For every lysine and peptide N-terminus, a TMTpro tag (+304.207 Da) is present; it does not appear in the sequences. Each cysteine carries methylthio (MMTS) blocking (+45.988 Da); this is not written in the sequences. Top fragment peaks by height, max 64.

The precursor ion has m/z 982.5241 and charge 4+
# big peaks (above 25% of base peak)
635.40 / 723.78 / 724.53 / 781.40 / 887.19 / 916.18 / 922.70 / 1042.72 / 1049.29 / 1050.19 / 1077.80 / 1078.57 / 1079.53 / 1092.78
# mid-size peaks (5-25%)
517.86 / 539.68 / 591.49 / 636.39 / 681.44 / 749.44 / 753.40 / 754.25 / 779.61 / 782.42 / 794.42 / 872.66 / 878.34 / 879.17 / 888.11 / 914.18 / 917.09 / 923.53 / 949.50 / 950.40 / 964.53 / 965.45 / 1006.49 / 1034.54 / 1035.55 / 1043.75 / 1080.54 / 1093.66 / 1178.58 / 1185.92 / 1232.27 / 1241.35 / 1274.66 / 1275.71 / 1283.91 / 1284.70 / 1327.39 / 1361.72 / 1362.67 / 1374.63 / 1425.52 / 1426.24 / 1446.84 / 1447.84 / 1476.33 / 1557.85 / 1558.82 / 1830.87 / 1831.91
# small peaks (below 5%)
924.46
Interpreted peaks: 635.40 = y3 +PSK, 749.44 = y4 +N, 1034.54 = y7 +PTS, 517.86 = y7++, 591.49 = y8++ +F, 1446.84 = y11 +PPA, 723.78 = y11++, 887.19 = y14++ +PTQ, 922.70 = y15++ +A, 1049.29 = y18++ +PGV, 1092.78 = y19++ +S, 1185.92 = y20++ +W, 1283.91 = y22++ +PV, 1327.39 = y23++ +S, 1425.52 = y25++ +PV, 781.40 = b5, 878.34 = b6 +P, 1078.57 = b8 +VT, 1274.66 = b10 +PV, 1361.72 = b11 +S, 681.44 = b11++, 779.61 = b13++ +PV, 872.66 = b14++ +W, 1830.87 = b15 +S, 916.18 = b15++, 964.53 = b16++ +P, 1042.72 = b18++ +GV, 1241.35 = b22++, 1232.27 = b22-H2O++, 753.40 = a5, 949.50 = a7, 636.39 = y3 isotope, 782.42 = b5 isotope, 1035.55 = y7 isotope, 1079.53 = b8 isotope, 1275.71 = b10 isotope, 1362.67 = b11 isotope, 1831.91 = b15 isotope
Candidates, best first: {"SSSSQPVTPVSPVWSPGVAPTQPPAFPTSNPSK": "90%"}
Mods: only the fixed ones | Elemental formula: C165[13C]14H278N40[15N]4O54 | Calculated monoisotopic mass: 3926.0711 Da | Mass error: -1.0 ppm | Intensity explained: 76% | Backbone bonds with an ion: 16 of 32 | Neutral mass: 3926.067 Da | Order taken from the database: S1-Q5, V7-T8, P9-V10, P12-V13, G17-V18, P20-Q22, P23-A25, P27-S29, P31-K33

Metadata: Organism(s): Homo sapiens. Sample conditions: strain: neuroblastoma cell line expressing inducible ALK-BirA*; material: cells; extract: streptavidin pull-down of biotinylated proteins. The enzyme used for digestion was trypsin. Instrument: Orbitrap Fusion Lumos; fragmentation: CID. Fragments were measured at unit resolution, so match them within 0.5 m/z.